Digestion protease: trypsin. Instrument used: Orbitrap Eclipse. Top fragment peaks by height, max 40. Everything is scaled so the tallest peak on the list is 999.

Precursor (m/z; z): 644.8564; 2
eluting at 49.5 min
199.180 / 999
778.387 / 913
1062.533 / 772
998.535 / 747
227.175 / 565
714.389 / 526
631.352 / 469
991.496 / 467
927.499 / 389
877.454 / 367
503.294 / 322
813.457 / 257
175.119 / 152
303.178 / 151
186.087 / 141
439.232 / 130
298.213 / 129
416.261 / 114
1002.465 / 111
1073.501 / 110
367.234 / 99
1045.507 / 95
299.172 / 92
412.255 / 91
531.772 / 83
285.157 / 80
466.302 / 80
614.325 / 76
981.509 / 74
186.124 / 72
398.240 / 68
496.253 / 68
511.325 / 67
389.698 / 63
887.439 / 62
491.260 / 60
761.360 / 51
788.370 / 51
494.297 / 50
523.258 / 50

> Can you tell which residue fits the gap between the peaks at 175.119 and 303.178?
Gap 128.059: glutamine (Q), residue mass 128.059.

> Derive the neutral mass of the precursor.
With 1.00728 as the proton mass, (m/z − 1.00728) × 2 = 1287.698 Da.

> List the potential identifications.
1. LLANVM(ox)QSLQR (confidence 0.99)

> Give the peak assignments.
{"y1": 175.119, "y2": 303.178, "y3": 416.261, "y4": 503.294, "y5": 631.352, "y6": 778.387, "y6^2+": 389.698, "y7": 877.454, "y7^2+": 439.232, "y8": 991.496, "y8^2+": 496.253, "y9": 1062.533, "y9^2+": 531.772, "b2": 227.175, "b3": 298.213, "b4": 412.255, "b5": 511.325, "y5-NH3": 614.325, "y6-CH4SO": 714.389, "y6-NH3": 761.360, "y7-CH4SO": 813.457, "y8-CH4SO": 927.499, "y9-CH4SO": 998.535, "y9-NH3": 1045.507, "y9-NH3^2+": 523.258, "b5-NH3": 494.297, "a2": 199.180, "int. AN": 186.087, "int. ANV": 285.157, "int. LAN": 299.172, "int. LANV": 398.240}

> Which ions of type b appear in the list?
b2, b3, b4 and b5.

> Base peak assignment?
m/z 199.180 is a2: the first 2 residues (LL), charge 1+, minus CO.

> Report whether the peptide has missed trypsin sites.
No missed sites.